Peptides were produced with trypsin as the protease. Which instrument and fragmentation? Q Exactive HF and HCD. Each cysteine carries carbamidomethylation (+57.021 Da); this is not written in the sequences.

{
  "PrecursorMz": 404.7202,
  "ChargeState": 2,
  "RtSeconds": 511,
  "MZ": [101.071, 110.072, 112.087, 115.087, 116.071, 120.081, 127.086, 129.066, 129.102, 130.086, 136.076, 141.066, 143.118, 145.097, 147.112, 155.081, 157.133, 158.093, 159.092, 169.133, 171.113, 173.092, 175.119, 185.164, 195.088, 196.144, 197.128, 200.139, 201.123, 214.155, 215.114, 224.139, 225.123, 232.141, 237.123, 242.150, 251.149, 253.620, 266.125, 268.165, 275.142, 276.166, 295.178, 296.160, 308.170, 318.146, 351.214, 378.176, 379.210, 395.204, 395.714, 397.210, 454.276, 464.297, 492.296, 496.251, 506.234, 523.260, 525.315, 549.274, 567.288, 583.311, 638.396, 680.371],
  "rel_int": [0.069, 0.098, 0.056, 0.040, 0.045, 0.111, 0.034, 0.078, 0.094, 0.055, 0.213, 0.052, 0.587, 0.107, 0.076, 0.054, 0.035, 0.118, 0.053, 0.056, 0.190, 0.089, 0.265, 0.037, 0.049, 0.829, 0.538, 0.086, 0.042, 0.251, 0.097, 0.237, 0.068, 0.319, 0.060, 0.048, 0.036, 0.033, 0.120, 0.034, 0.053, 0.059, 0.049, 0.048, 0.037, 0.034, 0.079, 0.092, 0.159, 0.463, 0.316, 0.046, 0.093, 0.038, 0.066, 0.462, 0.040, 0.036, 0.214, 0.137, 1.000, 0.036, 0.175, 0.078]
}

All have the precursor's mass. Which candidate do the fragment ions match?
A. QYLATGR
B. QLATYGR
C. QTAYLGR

B, which is QLATYGR. The b and y ion matches total 3 for A, 7 for B and 3 for C.

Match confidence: 99%
Peak identities: 175.119 y1+, 232.141 y2+, 395.204 y3+, 496.251 y4+, 567.288 y5+, 680.371 y6+, 242.150 b2+, 158.093 y1-NH3+, 215.114 y2-NH3+, 378.176 y3-NH3+, 549.274 y5-H2O+, 275.142 y5-H2O++, 224.139 b2-H2O+, 225.123 b2-NH3+, 295.178 b3-H2O+, 296.160 b3-NH3+, 397.210 b4-NH3+, 101.071 a1+, 214.155 a2+, 395.714 precursor-H2O++, 145.097 internal AT-CO, 155.081 internal AT-H2O, 173.092 internal AT, 112.087 imm(R-NH3), 136.076 imm(Y)